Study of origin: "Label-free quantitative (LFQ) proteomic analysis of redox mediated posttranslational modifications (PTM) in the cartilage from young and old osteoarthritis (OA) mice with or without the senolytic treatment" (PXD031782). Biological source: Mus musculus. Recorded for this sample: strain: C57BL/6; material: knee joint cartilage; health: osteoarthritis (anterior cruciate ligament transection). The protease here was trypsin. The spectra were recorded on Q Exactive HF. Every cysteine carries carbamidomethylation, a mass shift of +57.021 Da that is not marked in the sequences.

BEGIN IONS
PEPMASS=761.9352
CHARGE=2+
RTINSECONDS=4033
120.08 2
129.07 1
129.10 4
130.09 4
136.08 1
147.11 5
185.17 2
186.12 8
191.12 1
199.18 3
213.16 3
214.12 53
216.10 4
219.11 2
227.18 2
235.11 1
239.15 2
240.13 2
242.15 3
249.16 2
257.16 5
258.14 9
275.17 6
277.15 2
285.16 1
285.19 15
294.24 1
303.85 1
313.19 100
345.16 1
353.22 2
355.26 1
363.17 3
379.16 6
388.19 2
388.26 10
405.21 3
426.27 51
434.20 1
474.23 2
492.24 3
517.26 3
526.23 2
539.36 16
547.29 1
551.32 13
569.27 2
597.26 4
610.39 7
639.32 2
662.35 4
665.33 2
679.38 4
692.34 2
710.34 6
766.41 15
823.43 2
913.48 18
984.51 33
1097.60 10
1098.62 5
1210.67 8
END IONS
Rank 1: [Carbamyl]-GLVLIAFSQYLQK
Conf.: 90%
Modified residues: carbamylation on the N-terminus; Matched intensity: 91%; Backbone bonds with an ion: 11 of 12; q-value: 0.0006; From protein: Albumin (Alb, P07724); Protein positions: 45-57; Precursor neutral mass: 1521.856 Da
Fragment ions:
m/z 313.19: b3
m/z 214.12: b2
m/z 426.27: b4
m/z 984.51: y8
m/z 913.48: y7
m/z 539.36: b5
m/z 285.19: a3
m/z 766.41: y6
m/z 551.32: y4
m/z 1097.60: y9
m/z 388.26: y3
m/z 258.14: y2-NH3
m/z 1210.67: y10
m/z 186.12: a2
m/z 610.39: b6
m/z 379.16: int(SQY)
m/z 275.17: y2
m/z 147.11: y1
m/z 257.16: y2-H2O
m/z 679.38: y5
m/z 129.10: y1-H2O
m/z 216.10: int(SQ)
m/z 130.09: y1-NH3
m/z 662.35: y5-NH3
m/z 213.16: int(LV)
m/z 242.15: int(LQ)
m/z 405.21: int(QYL)
m/z 363.17: int(FSQ)
m/z 199.18: int(LI-CO)
m/z 492.24: int(SQYL)
m/z 526.23: int(FSQY)
m/z 185.17: int(LV-CO)
m/z 227.18: int(LI)
m/z 120.08: F immonium
m/z 219.11: int(AF)
m/z 249.16: int(YL-CO)
m/z 277.15: int(YL)
m/z 434.20: int(AFSQ)
m/z 345.16: int(FSQ-H2O)
m/z 235.11: int(FS)
m/z 191.12: int(AF-CO)
m/z 136.08: Y immonium